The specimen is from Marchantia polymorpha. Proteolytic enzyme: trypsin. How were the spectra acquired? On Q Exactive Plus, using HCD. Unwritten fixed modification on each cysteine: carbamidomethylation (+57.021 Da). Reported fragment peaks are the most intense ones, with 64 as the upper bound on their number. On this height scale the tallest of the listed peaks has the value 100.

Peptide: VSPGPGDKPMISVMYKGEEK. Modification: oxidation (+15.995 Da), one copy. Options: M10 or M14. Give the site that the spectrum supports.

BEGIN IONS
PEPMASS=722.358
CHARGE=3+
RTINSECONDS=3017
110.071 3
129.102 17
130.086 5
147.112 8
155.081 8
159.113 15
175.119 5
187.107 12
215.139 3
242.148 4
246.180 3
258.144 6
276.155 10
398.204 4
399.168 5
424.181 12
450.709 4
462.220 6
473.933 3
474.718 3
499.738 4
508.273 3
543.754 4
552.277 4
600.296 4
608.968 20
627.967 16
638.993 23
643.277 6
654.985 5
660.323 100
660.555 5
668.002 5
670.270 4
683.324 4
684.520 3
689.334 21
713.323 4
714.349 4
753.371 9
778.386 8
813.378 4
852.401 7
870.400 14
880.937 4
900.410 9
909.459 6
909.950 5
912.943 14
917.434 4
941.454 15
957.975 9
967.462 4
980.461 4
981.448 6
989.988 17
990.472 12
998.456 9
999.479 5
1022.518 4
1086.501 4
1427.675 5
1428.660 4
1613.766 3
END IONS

The site that agrees with y7 at 900.410, y8 at 999.479 and y9 at 1086.501 is M14 and not M10. Site: M14. Peptide: VSPGPGDKPMISVM[Oxidation]YKGEEK.

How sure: 99%
Fragment matches: y1 +K (147.112), y2 +E (276.155), y4 +GE (462.220), y6 +YK (753.371), y7 +M[Oxidation] (900.410), y7++ (450.709), y8 +V (999.479), y9 +S (1086.501), y9++ (543.754), y10++ +I (600.296), y12 +PM (1427.675), y12++ (714.349), y13++ +K (778.386), y16++ +PGD (912.943), y17++ +G (941.454), y17+++ (627.967), y18++ +P (989.988), y18+++ (660.323), y19+++ +S (689.334), b2 +VS (187.107), b17++ (880.937), y1-H2O (129.102), y1-NH3 (130.086), y2-H2O (258.144), y9-CH4SO (1022.518), y17-CH4SO++ (909.459), y18-CH4SO++ (957.975), a2 (159.113), int PGDK (398.204), int PGPGD (424.181), int PGPGDK (552.277)